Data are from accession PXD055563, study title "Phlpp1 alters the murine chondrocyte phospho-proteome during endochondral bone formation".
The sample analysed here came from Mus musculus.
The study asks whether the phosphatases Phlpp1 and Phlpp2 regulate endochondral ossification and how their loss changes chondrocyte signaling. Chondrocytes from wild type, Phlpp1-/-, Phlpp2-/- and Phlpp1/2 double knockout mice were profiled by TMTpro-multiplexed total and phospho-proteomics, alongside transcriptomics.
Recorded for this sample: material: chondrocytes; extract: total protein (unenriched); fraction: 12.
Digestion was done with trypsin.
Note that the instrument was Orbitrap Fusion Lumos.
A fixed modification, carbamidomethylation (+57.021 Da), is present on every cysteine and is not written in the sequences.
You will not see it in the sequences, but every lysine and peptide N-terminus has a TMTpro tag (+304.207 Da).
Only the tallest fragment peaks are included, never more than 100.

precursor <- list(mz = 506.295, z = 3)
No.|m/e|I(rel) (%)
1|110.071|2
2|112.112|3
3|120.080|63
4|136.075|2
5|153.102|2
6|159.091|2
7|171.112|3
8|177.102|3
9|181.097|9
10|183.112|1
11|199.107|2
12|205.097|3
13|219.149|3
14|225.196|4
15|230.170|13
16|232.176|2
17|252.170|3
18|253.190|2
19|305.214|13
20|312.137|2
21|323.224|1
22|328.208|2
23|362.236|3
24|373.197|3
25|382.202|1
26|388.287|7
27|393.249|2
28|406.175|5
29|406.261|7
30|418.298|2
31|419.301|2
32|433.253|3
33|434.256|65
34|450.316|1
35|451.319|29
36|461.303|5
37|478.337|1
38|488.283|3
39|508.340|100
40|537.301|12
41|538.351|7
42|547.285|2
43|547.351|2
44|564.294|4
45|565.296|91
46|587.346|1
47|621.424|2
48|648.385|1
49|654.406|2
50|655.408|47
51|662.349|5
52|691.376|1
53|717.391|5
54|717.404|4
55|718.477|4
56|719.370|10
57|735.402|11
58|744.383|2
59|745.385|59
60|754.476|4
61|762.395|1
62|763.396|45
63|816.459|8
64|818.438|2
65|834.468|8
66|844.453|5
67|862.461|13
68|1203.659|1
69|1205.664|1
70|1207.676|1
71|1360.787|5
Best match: EMPTVFGK, firm, 99%
Monoisotopic mass: 1515.8616 Da; Bond coverage: 7 of 7; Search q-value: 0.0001; Protein's organism: Mus musculus; Observed mass: 1515.863 Da; Residues the ladder does not order: none
Peak assignments: y1 (451.319), y2 (508.340), y3 (655.408), y3^2+ (328.208), y4 (754.476), b1 (434.256), b2 (565.296), b3 (662.349), b4 (763.396), b5 (862.461), b2-H2O (547.285), b4-H2O (745.385), b5-H2O (844.453), a1 (406.261), a2 (537.301), a4 (735.402), a5 (834.468), internal-PT-CO (171.112), internal-FG-CO (177.102), internal-PT-H2O (181.097), internal-PT (199.107), internal-FG (205.097), imm. F (120.080), intact tag (305.214)